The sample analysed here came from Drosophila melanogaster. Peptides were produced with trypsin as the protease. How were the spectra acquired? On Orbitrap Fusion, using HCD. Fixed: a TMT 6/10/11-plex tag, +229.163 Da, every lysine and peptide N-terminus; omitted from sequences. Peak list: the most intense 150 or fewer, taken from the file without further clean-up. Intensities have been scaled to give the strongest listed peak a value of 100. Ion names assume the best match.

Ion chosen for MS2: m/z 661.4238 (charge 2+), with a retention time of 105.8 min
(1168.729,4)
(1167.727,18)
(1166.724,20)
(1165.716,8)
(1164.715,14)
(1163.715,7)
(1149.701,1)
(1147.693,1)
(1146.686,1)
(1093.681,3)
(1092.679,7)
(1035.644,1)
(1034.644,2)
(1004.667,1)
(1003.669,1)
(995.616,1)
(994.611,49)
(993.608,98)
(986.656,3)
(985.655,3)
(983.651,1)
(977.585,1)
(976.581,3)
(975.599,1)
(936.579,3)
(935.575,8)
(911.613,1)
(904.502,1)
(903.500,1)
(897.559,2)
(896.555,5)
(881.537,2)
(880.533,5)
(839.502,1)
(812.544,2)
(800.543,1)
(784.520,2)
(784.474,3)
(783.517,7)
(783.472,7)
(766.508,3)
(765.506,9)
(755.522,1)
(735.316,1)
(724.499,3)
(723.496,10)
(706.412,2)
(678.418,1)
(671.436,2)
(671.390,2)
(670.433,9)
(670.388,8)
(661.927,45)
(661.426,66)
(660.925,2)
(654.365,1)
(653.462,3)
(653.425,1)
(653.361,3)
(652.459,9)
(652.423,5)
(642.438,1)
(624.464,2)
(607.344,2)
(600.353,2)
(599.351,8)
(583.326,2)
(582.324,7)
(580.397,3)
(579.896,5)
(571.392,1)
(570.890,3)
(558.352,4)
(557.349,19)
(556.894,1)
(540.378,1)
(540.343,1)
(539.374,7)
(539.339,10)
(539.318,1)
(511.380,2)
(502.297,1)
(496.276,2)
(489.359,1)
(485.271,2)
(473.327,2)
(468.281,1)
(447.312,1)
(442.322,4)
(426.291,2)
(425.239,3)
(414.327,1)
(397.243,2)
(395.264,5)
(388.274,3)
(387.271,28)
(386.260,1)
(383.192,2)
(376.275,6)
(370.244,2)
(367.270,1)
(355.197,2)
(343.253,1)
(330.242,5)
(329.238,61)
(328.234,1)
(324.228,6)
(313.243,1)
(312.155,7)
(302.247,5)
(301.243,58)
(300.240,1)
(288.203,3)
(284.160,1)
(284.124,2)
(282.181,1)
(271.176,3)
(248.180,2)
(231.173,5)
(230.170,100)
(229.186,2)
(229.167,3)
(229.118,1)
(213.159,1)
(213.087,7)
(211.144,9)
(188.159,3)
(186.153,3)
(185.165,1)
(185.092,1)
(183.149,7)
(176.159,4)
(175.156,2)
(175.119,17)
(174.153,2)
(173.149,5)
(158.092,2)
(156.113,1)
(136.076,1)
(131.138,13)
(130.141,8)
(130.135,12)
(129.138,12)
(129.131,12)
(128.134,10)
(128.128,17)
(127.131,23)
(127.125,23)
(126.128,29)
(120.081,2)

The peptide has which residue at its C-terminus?
Arginine, i.e. R.

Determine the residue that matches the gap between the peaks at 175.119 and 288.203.
Difference 113.084, in line with leucine or isoleucine (L/I) (residue mass 113.084).

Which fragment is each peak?
y1 = 175.12 | y2 = 288.20 | y3 = 387.27 | y4 = 502.30 | y5 = 599.35 | y6 = 670.39 | y7 = 783.47 | y8 = 896.56 | y9 = 993.61 | b1 = 329.24 | b2 = 426.29 | b3 = 539.37 | b4 = 652.46 | b5 = 723.50 | b7 = 935.58 | b8 = 1034.64 | y1-17 = 158.09 | y2-17 = 271.18 | y3-17 = 370.24 | y4-17 = 485.27 | y5-17 = 582.32 | y6-17 = 653.36 | y9-18 = 975.60 | y9-17 = 976.58 | a1 = 301.24 | a3 = 511.38 | a4 = 624.46 | p-18^2+ = 652.42 | p^2+ = 661.43 | int PL-28 = 183.15 | int PD-28 = 185.09 | int VL-28 = 185.17 | int PL = 211.14 | int PD = 213.09 | int VL = 213.16 | int IAP = 282.18 | int APD = 284.12 | int PDV = 312.16 | int PLI = 324.23 | int APDV = 383.19 | int PLIA = 395.26 | int PDVL = 425.24 | int PLIAPD = 607.34 | cleaved tag = 230.17 | reporter = 126.13 | reporter = 127.13 | reporter = 127.13 | reporter = 128.13 | reporter = 128.13 | reporter = 129.13 | reporter = 129.14 | reporter = 130.14 | reporter = 130.14 | reporter = 131.14 | cleaved tag M+1 = 231.17 | a1 M+1 = 302.25 | b1 M+1 = 330.24 | y3 M+1 = 388.27 | b3 M+1 = 540.38 | y5-17 M+1 = 583.33 | y5 M+1 = 600.35 | b4 M+1 = 653.46 | y6-17 M+1 = 654.37 | p^2+ M+1 = 661.93 | y6 M+1 = 671.39 | b5 M+1 = 724.50 | y7 M+1 = 784.47 | y8 M+1 = 897.56 | b7 M+1 = 936.58 | y9-17 M+1 = 977.59 | y9 M+1 = 994.61 | y9 M+2 = 995.62 | b8 M+1 = 1035.64

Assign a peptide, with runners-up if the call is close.
VPLIAPDVLR, 0.99

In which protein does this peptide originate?
AP-3 complex subunit beta (rb-RA, A0A0C5K8A6), residues 546 to 555 (shared; other genes: 1).

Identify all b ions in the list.
b1, b2, b3, b4, b5, b7 and b8.